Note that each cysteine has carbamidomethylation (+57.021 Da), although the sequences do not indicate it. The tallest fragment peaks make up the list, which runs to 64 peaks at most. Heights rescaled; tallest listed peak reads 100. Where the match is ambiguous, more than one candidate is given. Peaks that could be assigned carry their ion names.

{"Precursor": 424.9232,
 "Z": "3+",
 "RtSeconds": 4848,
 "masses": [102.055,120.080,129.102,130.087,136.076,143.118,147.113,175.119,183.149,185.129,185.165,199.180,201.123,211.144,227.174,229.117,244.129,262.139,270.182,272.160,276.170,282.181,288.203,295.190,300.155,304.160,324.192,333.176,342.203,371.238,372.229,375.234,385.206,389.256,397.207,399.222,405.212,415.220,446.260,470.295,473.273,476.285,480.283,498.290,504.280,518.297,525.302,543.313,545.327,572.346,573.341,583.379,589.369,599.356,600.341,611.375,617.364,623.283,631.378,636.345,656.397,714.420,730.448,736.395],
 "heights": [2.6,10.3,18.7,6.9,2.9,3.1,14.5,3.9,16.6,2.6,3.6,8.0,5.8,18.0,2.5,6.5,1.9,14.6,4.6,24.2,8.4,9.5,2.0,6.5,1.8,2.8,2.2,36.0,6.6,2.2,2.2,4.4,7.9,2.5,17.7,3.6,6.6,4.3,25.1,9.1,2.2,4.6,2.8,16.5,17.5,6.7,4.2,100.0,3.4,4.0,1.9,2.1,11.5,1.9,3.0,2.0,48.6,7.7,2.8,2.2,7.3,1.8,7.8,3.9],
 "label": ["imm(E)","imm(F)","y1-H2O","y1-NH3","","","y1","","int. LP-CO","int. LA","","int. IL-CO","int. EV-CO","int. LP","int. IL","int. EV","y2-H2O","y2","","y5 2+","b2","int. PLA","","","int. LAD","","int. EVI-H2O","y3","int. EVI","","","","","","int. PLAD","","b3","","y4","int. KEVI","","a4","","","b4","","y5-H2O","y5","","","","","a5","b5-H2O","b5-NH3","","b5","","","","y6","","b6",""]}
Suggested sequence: FKEVILPLADK
Estimated confidence: 99%
Mods: none; Formula: C61H101N13O16; Calculated monoisotopic mass: 1271.7489 Da; Bond coverage: 9 of 10; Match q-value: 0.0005; Observed mass: 1271.748 Da

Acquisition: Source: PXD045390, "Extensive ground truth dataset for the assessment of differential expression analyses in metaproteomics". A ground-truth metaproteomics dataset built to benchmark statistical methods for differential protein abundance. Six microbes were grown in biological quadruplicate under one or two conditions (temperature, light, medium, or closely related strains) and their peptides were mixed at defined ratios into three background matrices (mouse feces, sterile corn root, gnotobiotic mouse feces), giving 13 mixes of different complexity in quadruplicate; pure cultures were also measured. Protein digestion was performed with trypsin. Precursors were fragmented using HCD; instrument: Orbitrap Exploris 480.